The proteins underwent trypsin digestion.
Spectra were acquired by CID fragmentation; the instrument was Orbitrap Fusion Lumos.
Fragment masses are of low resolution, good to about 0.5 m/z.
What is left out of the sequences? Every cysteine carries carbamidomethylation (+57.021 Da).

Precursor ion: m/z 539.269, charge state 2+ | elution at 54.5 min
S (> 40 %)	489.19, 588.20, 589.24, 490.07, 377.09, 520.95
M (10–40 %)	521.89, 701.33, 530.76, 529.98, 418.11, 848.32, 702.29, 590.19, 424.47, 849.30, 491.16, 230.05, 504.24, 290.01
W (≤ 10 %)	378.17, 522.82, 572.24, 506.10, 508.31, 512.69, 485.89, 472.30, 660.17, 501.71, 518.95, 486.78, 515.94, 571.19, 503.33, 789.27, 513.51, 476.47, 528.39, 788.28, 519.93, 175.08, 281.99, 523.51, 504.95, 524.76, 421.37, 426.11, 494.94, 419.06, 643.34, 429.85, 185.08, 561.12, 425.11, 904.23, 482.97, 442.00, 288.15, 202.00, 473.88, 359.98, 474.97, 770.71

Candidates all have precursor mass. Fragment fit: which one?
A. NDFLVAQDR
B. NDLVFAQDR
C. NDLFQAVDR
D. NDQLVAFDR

(A)
Matched fragment ions of the b and y series: 14 for A, 11 for B, 8 for C and 7 for D.

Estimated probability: 99%
Interpreted peaks: 175.08 is y1 | 290.01 is y2 | 418.11 is y3 | 489.19 is y4 | 588.20 is y5 | 701.33 is y6 | 848.32 is y7 | 230.05 is b2 | 377.09 is b3 | 660.17 is b6 | 788.28 is b7 | 359.98 is b3-17 | 572.24 is b5-17 | 202.00 is a2 | 378.17 is b3 M+1 | 419.06 is y3 M+1 | 702.29 is y6 M+1 | 849.30 is y7 M+1